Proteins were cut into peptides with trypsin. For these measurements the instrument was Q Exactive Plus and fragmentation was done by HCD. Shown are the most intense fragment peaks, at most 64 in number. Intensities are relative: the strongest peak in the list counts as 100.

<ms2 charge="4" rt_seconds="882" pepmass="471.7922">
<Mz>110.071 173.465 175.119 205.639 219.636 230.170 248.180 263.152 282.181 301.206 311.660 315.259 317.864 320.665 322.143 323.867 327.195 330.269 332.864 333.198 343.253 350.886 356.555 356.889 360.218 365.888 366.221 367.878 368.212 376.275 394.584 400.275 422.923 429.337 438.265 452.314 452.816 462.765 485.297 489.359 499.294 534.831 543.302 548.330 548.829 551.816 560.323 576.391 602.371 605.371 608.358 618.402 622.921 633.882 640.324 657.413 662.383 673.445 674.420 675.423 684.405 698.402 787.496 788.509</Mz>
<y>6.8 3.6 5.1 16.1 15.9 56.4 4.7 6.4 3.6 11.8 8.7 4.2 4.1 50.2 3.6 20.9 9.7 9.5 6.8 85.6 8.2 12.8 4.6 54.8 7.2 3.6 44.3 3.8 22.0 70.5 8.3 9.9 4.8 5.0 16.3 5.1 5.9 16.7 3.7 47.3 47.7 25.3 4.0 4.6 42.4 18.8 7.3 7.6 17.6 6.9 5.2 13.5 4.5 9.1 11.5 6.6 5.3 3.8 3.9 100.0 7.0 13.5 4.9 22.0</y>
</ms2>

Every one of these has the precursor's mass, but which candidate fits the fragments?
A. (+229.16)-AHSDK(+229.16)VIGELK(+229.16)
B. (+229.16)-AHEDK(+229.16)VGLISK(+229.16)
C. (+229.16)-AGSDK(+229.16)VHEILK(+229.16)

A, i.e. (+229.16)-AHSDK(+229.16)VIGELK(+229.16). Matches among the b and y ions: 20 for A, 5 for B and 4 for C.

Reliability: almost certain, 99%
Peak labels: 110.071 is immonium H | 219.636 is b2 2+ | 230.170 is cleaved tag | 263.152 is b3 2+ | 301.206 is b1 | 311.660 is b4-H2O 2+ | 320.665 is b4 2+ | 333.198 is b5 3+ | 366.221 is b6 3+ | 376.275 is y1 | 422.923 is b8 3+ | 438.265 is b2 | 489.359 is y2 | 499.294 is b5 2+ | 548.829 is b6 2+ | 560.323 is internal SDK(+229.16) | 605.371 is b7 2+ | 618.402 is y3 | 622.921 is y7 2+ | 633.882 is b8 2+ | 640.324 is b4 | 657.413 is y4-H2O | 675.423 is y4 | 698.402 is b9 2+ | 788.509 is y5